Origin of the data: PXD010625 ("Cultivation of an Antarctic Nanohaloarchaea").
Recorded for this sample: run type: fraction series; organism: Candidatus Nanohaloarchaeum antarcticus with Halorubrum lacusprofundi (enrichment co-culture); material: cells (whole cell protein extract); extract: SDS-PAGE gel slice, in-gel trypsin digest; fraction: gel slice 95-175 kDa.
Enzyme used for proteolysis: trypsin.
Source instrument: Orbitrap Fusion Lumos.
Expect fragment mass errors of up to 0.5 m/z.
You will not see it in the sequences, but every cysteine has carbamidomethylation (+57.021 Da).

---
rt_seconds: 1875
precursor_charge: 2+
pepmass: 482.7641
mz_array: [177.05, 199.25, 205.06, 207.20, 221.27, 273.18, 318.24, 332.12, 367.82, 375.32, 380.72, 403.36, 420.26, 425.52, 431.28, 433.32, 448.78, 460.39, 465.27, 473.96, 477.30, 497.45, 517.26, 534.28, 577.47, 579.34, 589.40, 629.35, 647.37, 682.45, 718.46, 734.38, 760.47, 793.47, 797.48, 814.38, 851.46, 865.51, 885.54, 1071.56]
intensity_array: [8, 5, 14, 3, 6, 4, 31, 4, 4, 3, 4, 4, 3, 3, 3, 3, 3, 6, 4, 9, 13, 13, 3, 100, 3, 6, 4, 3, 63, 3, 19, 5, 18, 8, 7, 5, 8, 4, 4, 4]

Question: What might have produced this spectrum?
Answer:
  GFLLGGTSGR	high, 99%

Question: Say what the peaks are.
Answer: 420.26 is y4 | 477.30 is y5 | 534.28 is y6 | 647.37 is y7 | 760.47 is y8 | 380.72 is y8^2+ | 205.06 is b2 | 318.24 is b3 | 431.28 is b4 | 177.05 is a2 | 473.96 is precursor-H2O^2+

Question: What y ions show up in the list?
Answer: y4, y5, y6, y7 and y8.

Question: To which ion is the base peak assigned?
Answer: At m/z 534.28 the ion is y6, which denotes the last 6 residues (GGTSGR), charge 1+.